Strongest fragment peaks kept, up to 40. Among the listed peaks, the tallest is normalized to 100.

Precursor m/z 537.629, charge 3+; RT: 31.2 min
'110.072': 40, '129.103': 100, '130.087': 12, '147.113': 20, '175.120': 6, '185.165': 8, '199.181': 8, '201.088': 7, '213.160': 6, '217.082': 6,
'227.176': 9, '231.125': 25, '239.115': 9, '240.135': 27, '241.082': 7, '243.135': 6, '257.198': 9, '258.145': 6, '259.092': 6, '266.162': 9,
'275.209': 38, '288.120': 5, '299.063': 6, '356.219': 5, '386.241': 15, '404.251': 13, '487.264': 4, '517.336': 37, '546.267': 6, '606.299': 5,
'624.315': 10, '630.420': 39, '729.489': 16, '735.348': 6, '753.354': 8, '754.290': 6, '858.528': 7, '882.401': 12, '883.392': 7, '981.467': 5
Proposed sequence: KHTDAAEEVLLEKK
How sure: confident
Modifications: none; Matched intensity: 90%; Backbone bonds with an ion: 9 of 13; Protein match: 3-hydroxyisobutyryl-CoA hydrolase, mitochondrial (HIBCH, Q6NVY1); Residues: 30-43; Measured neutral mass: 1609.865 Da; Stretches of unproven order: K1-H2, T3-A6
Peak labels: 110.072 -> imm H, 129.103 -> y1-18, 130.087 -> y1-17, 147.113 -> y1, 185.165 -> VL-28 internal, 199.181 -> LL-28 internal, 201.088 -> AE internal, 213.160 -> VL internal, 217.082 -> TD internal, 227.176 -> LL internal, 239.115 -> HT internal, 240.135 -> EK-18 internal, 241.082 -> EE-18 internal, 243.135 -> LE internal, 257.198 -> y2-18, 258.145 -> EK internal, 259.092 -> EE internal, 266.162 -> b2, 275.209 -> y2, 288.120 -> TDA internal, 356.219 -> LLE internal, 386.241 -> y3-18, 404.251 -> y3, 517.336 -> y4, 606.299 -> b6-18, 624.315 -> b6, 630.420 -> y5, 729.489 -> y6, 735.348 -> b7-18, 753.354 -> b7, 858.528 -> y7, 882.401 -> b8, 981.467 -> b9

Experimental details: Sample origin: Homo sapiens. Ions fragmented via HCD.